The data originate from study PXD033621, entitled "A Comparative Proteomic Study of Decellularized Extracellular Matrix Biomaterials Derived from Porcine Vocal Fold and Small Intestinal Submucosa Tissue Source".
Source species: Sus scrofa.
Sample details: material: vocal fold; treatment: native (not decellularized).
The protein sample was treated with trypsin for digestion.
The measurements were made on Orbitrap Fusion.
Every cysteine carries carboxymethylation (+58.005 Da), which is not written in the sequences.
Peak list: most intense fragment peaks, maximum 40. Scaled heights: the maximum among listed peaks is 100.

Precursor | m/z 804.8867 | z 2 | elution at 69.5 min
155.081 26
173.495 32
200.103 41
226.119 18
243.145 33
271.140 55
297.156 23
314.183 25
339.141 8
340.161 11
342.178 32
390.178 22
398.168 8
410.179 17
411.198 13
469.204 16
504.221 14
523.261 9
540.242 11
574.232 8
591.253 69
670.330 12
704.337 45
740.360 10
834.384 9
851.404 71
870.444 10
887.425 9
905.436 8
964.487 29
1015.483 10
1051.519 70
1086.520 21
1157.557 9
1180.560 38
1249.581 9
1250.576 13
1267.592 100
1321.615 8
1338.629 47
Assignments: 1267.592 = y_11, 851.404 = y_7, 1051.519 = y_9, 591.253 = y_5, 271.140 = b_4, 1338.629 = y_12, 704.337 = y_6, 200.103 = b_3, 1180.560 = y_10, 243.145 = a_4, 342.178 = b_5, 964.487 = y_8, 314.183 = a_5, 390.178 = y_3, 410.179 = int. SNHA, 504.221 = y_4, 1250.576 = y_11-17, 411.198 = b_6-18, 540.242 = b_7-18, 740.360 = b_9-18, 887.425 = b_10-18, 834.384 = y_7-17, 1249.581 = y_11-18, 339.141 = int. SNH, 1321.615 = y_12-17, 905.436 = b_10
Peptide: AGAAASESLFISNHAY (confidence 0.99)
Theoretical neutral mass: 1607.7580 Da; Precursor mass error: +0.5 ppm; Protein: Fructose-bisphosphate aldolase (ALDOA, A0A8D1HN75); Residues: 521-536; Protein's organism: Sus scrofa; Residues whose order the peaks leave open: A1-A3, H14-Y16